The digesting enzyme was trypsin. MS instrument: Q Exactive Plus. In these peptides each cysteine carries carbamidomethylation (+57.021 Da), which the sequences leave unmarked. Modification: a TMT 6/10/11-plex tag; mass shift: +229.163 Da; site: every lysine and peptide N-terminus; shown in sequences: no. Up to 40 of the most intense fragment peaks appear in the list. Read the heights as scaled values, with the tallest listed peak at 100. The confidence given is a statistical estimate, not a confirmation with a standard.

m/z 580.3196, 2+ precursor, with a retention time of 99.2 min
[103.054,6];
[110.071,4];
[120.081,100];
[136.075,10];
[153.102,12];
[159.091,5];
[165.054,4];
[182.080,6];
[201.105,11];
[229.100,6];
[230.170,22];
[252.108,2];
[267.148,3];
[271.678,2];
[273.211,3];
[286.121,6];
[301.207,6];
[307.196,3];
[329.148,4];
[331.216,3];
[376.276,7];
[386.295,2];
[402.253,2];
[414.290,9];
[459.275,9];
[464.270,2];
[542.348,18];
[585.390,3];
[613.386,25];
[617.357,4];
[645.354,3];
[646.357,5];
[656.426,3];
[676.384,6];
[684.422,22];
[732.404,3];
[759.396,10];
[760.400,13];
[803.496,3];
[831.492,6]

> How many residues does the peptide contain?
Length: 8 residues.

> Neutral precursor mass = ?
Neutral mass: 1158.625 Da; formula: (m/z − 1.00728) × 2.

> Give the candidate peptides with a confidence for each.
AIQAAFFY
How sure: secure, 99%

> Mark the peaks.
mz,ion
120.081,immonium F
613.386,b4
230.170,cleaved tag
684.422,b5
542.348,b3
136.075,immonium Y
414.290,b2
301.207,b1
182.080,y1
831.492,b6
329.148,y2
656.426,a5
585.390,a4
803.496,a6
273.211,a1
386.295,a2